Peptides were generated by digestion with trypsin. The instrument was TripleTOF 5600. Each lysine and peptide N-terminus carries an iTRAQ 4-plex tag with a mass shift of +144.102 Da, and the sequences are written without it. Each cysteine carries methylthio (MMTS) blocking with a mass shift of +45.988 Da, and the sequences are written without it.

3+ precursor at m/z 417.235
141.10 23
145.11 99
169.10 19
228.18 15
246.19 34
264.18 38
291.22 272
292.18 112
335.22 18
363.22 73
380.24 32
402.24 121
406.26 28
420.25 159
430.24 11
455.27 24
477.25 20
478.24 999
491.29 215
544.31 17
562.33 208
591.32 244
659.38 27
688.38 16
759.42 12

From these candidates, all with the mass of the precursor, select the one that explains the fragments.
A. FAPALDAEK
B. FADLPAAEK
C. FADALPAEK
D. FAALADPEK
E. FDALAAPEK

Candidate B. Counting the matched b and y ions gives 6 for A, 11 for B, 7 for C, 4 for D and 6 for E.

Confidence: 0.99
Peak identities: 291.22: y1 +K, 420.25: y2 +E, 491.29: y3 +A, 562.33: y4 +A, 659.38: y5 +P, 292.18: b1 +F, 363.22: b2 +A, 478.24: b3 +D, 591.32: b4 +L, 688.38: b5 +P, 759.42: b6 +A, 402.24: y2-H2O, 544.31: y4-H2O, 264.18: a1, 335.22: a2